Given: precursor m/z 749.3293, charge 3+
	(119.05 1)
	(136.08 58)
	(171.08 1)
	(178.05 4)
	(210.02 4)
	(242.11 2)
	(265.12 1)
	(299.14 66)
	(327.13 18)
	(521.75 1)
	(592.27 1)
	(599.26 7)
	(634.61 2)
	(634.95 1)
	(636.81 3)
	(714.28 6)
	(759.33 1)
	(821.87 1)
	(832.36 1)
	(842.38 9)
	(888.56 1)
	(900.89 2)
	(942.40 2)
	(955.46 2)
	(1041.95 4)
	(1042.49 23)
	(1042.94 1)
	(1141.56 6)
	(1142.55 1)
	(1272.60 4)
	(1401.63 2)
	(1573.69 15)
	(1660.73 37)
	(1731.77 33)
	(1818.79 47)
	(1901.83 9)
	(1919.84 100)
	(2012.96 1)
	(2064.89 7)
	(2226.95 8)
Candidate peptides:
1) YYTSASGDEMVSLKDYC[+57.0215]TR: 0.99
Modified residues: carbamidomethylation on C17 | Explained intensity: 93% | Backbone bonds with an ion: 14 of 18 | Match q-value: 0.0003 | Protein's organism: Homo sapiens | Observed mass: 2244.966 Da
Peak identities: 1919.84 -> y17, 299.14 -> a2, 136.08 -> imm Y, 1818.79 -> y16, 1660.73 -> y14, 1731.77 -> y15, 1042.49 -> y8, 327.13 -> b2, 1573.69 -> y13, 842.38 -> y6, 1901.83 -> y17-H2O, 599.26 -> y4, 2064.89 -> y18-H2O, 1141.56 -> y9, 714.28 -> y5, 1272.60 -> y10, 1041.95 -> y18(2+), 636.81 -> y10(2+), 955.46 -> y7, 1401.63 -> y11, 900.89 -> y16-H2O(2+), 521.75 -> y8(2+), 265.12 -> YT internal, 821.87 -> y14-H2O(2+)

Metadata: Source organism: Homo sapiens. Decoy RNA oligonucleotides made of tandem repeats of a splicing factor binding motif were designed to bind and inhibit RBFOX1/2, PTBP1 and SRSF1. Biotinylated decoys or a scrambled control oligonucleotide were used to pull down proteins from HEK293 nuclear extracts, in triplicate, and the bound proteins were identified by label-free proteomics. Experimental condition: strain: HEK293; material: nuclear extract; extract: biotinylated RNA oligonucleotide pull-down. The protein sample was treated with trypsin for digestion. The experiment used Q Exactive as its mass spectrometer. Peaks come from MaxQuant's processed lists, in which most multiply charged fragments are given as 1+.